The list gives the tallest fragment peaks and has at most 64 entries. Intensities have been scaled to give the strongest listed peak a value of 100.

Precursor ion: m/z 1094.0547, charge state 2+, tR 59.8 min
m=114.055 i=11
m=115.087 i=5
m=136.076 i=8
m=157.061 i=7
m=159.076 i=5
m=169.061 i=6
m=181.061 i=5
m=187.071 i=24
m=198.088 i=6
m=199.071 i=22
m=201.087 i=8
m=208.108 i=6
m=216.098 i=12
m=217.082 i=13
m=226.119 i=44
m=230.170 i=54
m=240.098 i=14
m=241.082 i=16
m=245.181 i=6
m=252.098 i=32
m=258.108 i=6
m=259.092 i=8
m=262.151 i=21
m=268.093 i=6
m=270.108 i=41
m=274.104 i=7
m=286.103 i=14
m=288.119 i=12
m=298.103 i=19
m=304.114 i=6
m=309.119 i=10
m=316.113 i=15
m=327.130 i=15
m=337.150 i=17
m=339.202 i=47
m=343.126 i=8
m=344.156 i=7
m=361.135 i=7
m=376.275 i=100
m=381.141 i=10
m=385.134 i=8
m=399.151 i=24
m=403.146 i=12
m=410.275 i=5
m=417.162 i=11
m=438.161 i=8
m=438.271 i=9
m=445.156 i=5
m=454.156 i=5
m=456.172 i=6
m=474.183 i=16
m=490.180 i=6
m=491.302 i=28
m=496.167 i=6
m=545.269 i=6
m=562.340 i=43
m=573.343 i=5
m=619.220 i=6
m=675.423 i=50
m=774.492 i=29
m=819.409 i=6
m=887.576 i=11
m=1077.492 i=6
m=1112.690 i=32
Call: [+42.0106]-ASSEGEESQQPQLVLADK[+229.1629]
Confidence in the match: confident
Next best: none in contention
Monoisotopic mass: 2186.0906 Da
Intensity explained: 76%
Bonds covered: 12 of 17
Observed mass: 2186.095 Da
Order not fixed by the main ion series: E6-Q10, P11-Q12
Labelled peaks: 376.275 y1; 230.170 intact tag; 675.423 y4; 339.202 int(PQL); 226.119 int(QP); 562.340 y3; 270.108 b3-H2O; 1112.690 y8; 774.492 y5; 491.302 y2; 187.071 int(EG); 399.151 b4-H2O; 199.071 int(SE-H2O); 298.103 int(EGE-H2O); 474.183 b5; 241.082 int(EE-H2O); 316.113 int(EGE); 286.103 int(SSE-H2O); 217.082 int(SE); 403.146 int(SEGE); 216.098 int(SQ); 288.119 b3; 887.576 y6; 417.162 b4; 114.055 b1; 438.271 int(PQLV); 259.092 int(EE); 201.087 b2; 274.104 int(SEG); 344.156 int(SQQ); 361.135 int(SSEG); 456.172 b5-H2O; 198.088 int(SQ-H2O); 304.114 int(SSE); 169.061 int(EG-H2O); 159.076 int(EG-CO); 445.156 int(EGEE)

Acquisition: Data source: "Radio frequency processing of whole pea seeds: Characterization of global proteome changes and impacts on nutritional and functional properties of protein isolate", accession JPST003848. Sample source (organism): Lathyrus oleraceus subsp. oleraceus. enzyme=trypsin. Acquisition: HCD on Q Exactive.